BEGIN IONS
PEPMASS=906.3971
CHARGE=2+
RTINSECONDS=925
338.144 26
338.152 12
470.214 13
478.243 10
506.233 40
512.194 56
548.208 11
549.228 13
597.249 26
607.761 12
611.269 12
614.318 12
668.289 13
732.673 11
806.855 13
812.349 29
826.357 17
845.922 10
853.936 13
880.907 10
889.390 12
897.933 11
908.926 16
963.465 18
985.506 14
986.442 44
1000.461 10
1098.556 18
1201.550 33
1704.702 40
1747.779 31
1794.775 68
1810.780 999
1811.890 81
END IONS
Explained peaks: 470.214 -> y3+ +C(+57.02)YK, 889.390 -> y7+, 986.442 -> y8+ +P, 1201.550 -> y10+ +NT, 338.144 -> b3+ +AEH, 512.194 -> b4+ +C(+71.04), 611.269 -> b5+ +V, 826.357 -> b7+ +NT, 607.761 -> b11++
Top candidate: AEHC(+71.04)VNTPGSFQC(+57.02)YK
Certainty: low
Observed mass: 1810.780 Da

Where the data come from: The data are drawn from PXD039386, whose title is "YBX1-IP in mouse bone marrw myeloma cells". Species: Mus musculus. Experimental condition: material: bone marrow myeloma cells; treatment: immunoprecipitation with anti-YBX1 antibody; extract: YBX1 immunoprecipitate, in-gel trypsin digest. Proteins were digested with trypsin. How were the spectra acquired? On Q Exactive HF, using CID.